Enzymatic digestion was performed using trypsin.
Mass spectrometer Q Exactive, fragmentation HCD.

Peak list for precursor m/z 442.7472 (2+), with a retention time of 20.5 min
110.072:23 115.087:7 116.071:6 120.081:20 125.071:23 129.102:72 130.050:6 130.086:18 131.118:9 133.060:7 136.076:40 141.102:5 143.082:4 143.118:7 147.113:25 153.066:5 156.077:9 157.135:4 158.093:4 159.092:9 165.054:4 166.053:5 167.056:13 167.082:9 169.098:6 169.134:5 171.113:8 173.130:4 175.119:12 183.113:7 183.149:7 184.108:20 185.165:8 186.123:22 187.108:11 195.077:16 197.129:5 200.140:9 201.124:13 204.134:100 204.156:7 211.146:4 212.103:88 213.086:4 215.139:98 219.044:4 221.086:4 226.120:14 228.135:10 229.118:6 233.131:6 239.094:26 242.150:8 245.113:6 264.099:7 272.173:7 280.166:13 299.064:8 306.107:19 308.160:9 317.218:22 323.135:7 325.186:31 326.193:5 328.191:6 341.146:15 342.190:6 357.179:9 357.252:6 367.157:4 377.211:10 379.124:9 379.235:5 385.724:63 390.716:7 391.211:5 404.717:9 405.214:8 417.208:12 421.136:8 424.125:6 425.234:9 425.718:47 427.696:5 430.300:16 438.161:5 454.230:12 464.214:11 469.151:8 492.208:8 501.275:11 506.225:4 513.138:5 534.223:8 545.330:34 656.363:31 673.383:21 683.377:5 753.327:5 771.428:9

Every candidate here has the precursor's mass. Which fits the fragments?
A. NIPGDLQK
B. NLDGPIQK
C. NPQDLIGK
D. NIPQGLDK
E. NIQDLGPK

C, peptide NPQDLIGK.

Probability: 0.99
Assignments: y(1) 147.113; y(2) 204.134; y(3) 317.218; y(4) 430.300; y(5) 545.330; y(6) 673.383; y(7) 2+ 385.724; b(2) 212.103; y(1)-H2O 129.102; y(1)-NH3 130.086; y(2)-H2O 186.123; y(2)-NH3 187.108; y(6)-NH3 656.363; y(6)-H2O 2+ 328.191; y(7)-NH3 2+ 377.211; b(2)-NH3 195.077; b(3)-NH3 323.135; b(4)-NH3 438.161; a(2) 184.108; internal-PQD 341.146; internal-QDL 357.179; internal-PQDL 454.230